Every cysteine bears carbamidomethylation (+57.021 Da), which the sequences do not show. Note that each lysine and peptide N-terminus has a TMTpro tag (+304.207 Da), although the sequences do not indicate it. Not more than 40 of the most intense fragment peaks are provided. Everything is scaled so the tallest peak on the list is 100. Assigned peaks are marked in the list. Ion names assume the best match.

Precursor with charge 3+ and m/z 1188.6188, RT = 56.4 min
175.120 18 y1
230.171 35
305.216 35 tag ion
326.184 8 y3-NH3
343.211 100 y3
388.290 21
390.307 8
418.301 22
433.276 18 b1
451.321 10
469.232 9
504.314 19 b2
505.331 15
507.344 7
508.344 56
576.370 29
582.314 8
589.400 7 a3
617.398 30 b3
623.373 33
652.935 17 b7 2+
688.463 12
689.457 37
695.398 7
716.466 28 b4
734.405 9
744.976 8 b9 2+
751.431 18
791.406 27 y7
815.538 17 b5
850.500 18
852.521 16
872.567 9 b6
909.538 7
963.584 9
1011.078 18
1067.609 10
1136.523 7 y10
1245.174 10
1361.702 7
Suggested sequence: QALVVGKPSPYMFQCITEDFSVDPAR
Reliability: 90%
Chemical formula: C148[13C]14H253N35[15N]4O46S2
Bond coverage: 12 of 25

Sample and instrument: Origin (species): Mus musculus. Sample conditions: material: medial prefrontal cortex. For digestion, trypsin was used. The peptides were measured on Orbitrap Fusion Lumos.